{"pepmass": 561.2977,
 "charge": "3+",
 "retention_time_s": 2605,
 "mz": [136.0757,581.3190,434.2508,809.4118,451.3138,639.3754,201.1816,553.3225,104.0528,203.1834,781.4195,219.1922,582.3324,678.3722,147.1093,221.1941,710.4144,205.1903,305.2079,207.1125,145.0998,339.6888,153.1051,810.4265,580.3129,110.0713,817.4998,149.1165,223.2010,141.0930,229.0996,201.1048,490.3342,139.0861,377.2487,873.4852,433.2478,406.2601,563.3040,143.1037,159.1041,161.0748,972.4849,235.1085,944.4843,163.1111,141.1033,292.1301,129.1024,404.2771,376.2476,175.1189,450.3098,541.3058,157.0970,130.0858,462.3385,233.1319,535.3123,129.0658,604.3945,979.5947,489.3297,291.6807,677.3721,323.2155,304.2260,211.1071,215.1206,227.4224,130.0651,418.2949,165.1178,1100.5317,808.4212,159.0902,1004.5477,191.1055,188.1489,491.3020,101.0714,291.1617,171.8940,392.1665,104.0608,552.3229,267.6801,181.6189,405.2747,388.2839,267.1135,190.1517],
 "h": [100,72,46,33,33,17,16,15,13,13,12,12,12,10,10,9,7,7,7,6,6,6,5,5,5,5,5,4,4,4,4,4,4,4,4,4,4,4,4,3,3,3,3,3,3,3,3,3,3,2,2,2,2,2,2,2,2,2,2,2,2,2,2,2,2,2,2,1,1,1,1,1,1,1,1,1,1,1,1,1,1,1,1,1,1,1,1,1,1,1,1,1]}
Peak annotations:
451.31,y1 +K[+304.2054]
291.68,y2++ +M
639.38,y3 +G
710.41,y4 +A
434.25,b1 +[+304.2054]-E
581.32,b2 +F
678.37,b3 +P
809.41,b4 +M
1100.53,b7 +YAG
563.30,b2-H2O
406.26,a1
553.32,a2
781.42,a4
101.07,int. AG-CO
129.07,int. AG
201.10,int. PM-CO
207.11,int. YA-CO
229.10,int. PM
235.11,int. YA
104.05,imm M
136.08,imm Y
305.21,cleaved tag
Candidates, best first:
1. [+304.2054]-EFPMYAGMK[+304.2054] [almost certain, 99%]
Mods: an iTRAQ 8-plex tag on the N-terminus and an iTRAQ 8-plex tag on K9
Calculated mass: 1680.8829 Da
Error: -6.9 ppm
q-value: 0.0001
Protein: All-trans-retinol 13,14-reductase (RETSAT, A0A452DUL4)
Position in protein: 165-173
Stretches of unproven order: none

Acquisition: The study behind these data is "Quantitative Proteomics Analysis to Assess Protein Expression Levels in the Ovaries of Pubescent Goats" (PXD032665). Source organism: Capra hircus. Experimental condition: strain: Anhui white goat; material: ovary; itraq mix: prepubertal and pubertal ovaries. Enzyme used for proteolysis: trypsin. Mass spectrometer used: Q Exactive HF.